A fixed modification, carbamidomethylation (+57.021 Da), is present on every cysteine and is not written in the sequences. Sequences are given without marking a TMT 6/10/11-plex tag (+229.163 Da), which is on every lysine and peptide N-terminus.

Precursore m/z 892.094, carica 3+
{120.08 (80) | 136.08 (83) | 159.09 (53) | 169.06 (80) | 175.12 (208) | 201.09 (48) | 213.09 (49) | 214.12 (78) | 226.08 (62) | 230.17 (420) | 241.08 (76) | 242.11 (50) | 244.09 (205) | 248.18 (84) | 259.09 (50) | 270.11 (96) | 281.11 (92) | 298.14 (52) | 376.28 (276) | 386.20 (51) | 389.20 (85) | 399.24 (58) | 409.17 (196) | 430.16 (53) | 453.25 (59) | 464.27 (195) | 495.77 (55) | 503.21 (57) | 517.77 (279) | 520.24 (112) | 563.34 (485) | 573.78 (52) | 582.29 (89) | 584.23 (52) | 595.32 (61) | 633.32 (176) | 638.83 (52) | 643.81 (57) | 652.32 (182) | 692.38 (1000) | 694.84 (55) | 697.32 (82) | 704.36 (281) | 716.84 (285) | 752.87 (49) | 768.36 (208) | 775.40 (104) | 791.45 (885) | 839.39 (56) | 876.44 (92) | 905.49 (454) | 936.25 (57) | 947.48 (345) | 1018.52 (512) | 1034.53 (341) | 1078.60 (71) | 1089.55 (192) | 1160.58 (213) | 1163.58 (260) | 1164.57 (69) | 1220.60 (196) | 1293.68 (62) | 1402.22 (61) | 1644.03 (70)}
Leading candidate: SFVEVNEEGTEAAAATAAIMMM[+15.9949]R (prob. 0.35); alternatively SFVEVNEEGTEAAAATAAIMM[+15.9949]MR (prob. 0.35); alternatively SFVEVNEEGTEAAAATAAIM[+15.9949]MMR (prob. 0.25)
Measured neutral mass: 2673.260 Da
Peak annotations, assuming the first: 692.38 (b4); 791.45 (b5); 1018.52 (y10-CH4SO); 563.34 (b3); 905.49 (b6); 230.17 (cleaved tag); 947.48 (y9-CH4SO); 1034.53 (b7); 704.36 (y6-CH4SO); 1163.58 (b8); 1160.58 (y12-CH4SO); 175.12 (y1); 768.36 (y6); 244.09 (int. NE); 1220.60 (b9); 464.27 (b2); 1089.55 (y11-CH4SO); 633.32 (y5-CH4SO); 520.24 (y4-CH4SO); 775.40 (y7-CH4SO); 876.44 (y8-CH4SO); 389.20 (y3-CH4SO); 697.32 (y5); 120.08 (imm(F)); 214.12 (int. VN); 241.08 (int. EE-H2O); 226.08 (int. NE-H2O); 839.39 (y7); 430.16 (int. NEEG); 584.23 (y4); 259.09 (int. EE); 201.09 (int. EA)

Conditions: The sample under study is from Homo sapiens. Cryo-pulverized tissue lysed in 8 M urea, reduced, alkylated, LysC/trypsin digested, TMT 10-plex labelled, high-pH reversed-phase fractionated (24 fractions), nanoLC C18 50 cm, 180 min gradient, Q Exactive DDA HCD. Sample conditions: material: lung tissue; clinical group: never-smoker lung adenocarcinoma without EGFR or ALK alteration; extract: tryptic peptides, high-pH reversed-phase fraction, global proteome; fraction: 13. Cleavage enzyme: trypsin. Measured on Q Exactive (HCD).